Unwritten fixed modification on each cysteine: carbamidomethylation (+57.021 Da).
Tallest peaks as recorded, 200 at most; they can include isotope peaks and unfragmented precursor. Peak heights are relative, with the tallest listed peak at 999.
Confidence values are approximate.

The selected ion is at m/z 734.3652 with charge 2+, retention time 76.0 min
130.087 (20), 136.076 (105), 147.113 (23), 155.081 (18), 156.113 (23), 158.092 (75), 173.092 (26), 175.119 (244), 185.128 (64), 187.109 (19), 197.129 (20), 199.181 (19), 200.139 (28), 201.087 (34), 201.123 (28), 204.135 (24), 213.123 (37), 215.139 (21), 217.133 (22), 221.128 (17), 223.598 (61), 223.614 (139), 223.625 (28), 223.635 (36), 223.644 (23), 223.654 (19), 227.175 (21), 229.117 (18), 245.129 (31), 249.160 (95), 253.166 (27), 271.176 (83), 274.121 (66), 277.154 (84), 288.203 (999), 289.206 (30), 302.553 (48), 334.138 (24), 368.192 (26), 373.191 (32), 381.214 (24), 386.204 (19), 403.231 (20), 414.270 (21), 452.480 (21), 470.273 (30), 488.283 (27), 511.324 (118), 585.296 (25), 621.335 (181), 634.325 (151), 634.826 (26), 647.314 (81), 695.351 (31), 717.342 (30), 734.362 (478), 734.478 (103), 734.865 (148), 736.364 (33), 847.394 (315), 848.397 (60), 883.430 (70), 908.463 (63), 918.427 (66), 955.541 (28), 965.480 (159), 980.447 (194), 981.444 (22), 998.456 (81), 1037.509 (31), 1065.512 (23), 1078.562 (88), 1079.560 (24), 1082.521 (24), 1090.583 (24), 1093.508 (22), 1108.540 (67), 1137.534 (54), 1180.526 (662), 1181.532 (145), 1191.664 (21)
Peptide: AEIRDFDAFDLR - firm
Modified residues: none; Monoisotopic mass: 1466.7154 Da; Share of listed intensity explained: 67%; Bonds covered: 9 of 11; Observed mass: 1466.716 Da
Fragment assignments:
  158.092 y1-NH3
  173.092 a2
  175.119 y1
  201.087 b2
  201.123 int(DL-CO)
  229.117 int(DL)
  271.176 y2-NH3
  288.203 y2
  289.206 y2 13C
  334.138 int(FDA)
  386.204 y3-NH3
  403.231 y3
  470.273 b4
  585.296 b5
  621.335 y5
  634.325 y10²⁺
  634.826 y10²⁺ 13C
  647.314 b11²⁺
  734.362 parent²⁺
  734.865 parent²⁺ 13C
  736.364 y6
  847.394 b7
  848.397 b7 13C
  883.430 y7
  918.427 b8
  980.447 y8-H2O
  981.444 y8-H2O 13C
  998.456 y8
  1137.534 y9-NH3
  1180.526 b10
  1181.532 b10 13C

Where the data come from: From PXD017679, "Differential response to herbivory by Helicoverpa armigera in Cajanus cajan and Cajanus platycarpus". Taxonomy: Cajanus cajan. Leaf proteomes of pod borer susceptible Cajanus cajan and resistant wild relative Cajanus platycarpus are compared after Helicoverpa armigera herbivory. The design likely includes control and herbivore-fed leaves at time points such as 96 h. The proteins were cleaved with trypsin. MS instrument: Q Exactive HF.